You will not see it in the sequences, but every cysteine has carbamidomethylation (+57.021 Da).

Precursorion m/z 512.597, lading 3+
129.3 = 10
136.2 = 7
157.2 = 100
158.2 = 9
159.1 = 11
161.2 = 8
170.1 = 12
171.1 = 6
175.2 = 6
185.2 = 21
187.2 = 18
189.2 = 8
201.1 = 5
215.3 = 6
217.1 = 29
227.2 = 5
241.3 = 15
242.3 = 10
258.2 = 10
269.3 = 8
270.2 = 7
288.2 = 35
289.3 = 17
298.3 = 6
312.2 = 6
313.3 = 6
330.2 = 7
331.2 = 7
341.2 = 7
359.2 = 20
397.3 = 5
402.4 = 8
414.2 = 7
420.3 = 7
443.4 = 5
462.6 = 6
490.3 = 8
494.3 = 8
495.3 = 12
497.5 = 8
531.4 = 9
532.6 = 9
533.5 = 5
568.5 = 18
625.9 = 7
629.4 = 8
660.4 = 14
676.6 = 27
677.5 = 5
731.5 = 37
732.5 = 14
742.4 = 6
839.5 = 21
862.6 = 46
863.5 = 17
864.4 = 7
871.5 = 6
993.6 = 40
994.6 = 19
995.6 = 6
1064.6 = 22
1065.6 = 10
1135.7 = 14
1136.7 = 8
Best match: AITDAAMMAEELK[Methyl]K, probability 75%; else AITDAAMMAEELKK[Methyl], probability 10%
The site of the modification is ambiguous.
Neutral mass: 1534.769 Da
Annotation for the leading candidate: 157.2 a2; 862.6 y7; 993.6 y8; 731.5 y6; 288.2 y7^3; 676.6 y12^2; 1064.6 y9; 185.2 b2; 994.6 y8 iso1; 568.5 y10^2; 863.5 y7 iso1; 289.3 y2; 732.5 y6 iso1; 660.4 y5; 1135.7 y10; 1065.6 y9 iso1; 258.2 a3; 531.4 y4; 494.3 b10-18^2; 402.4 y3; 1136.7 y10 iso1; 497.5 y8^2; 625.9 y11^2

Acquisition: The biological material was derived from Homo sapiens. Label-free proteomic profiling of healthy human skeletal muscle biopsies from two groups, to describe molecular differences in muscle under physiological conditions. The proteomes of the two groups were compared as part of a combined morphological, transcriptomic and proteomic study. Experimental condition: material: skeletal muscle biopsy; clinical group: healthy (no neuromuscular disorder); extract: whole tissue protein lysate, tryptic digest. Peptides were produced with trypsin as the protease. Instrument: Orbitrap Fusion Lumos; fragmentation: HCD. Fragments were measured at unit resolution, so match them within 0.5 m/z.